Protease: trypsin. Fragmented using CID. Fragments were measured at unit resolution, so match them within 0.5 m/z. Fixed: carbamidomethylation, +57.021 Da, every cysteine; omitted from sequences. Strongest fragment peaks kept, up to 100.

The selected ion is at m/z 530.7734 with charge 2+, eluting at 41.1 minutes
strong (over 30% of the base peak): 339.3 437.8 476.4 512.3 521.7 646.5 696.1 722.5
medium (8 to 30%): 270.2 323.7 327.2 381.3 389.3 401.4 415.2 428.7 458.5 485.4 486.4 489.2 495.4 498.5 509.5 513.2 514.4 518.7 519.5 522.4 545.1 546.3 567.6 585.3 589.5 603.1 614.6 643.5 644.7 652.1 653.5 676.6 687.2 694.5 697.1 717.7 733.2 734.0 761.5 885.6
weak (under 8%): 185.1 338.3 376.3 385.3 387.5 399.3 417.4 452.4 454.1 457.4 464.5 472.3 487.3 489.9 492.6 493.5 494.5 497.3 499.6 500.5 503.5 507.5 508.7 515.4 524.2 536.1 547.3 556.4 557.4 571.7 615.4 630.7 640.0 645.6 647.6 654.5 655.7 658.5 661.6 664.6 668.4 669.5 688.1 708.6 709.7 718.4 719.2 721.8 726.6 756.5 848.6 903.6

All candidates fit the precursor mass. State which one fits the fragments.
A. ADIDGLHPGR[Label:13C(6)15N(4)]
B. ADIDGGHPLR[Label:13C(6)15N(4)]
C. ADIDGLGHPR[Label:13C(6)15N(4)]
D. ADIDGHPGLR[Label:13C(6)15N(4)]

The answer is A.

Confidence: 0.99
Fragment annotation: {"y3": 339.3, "y7 2+": 381.3, "b4": 415.2, "y8 2+": 437.8, "b5": 472.3, "y4": 476.4, "y9 2+": 495.4, "precursor-H2O 2+": 521.7, "b6": 585.3, "y5": 589.5, "y6": 646.5, "y6 M+1": 647.6, "a7": 694.5, "b7": 722.5, "y7": 761.5, "a9": 848.6}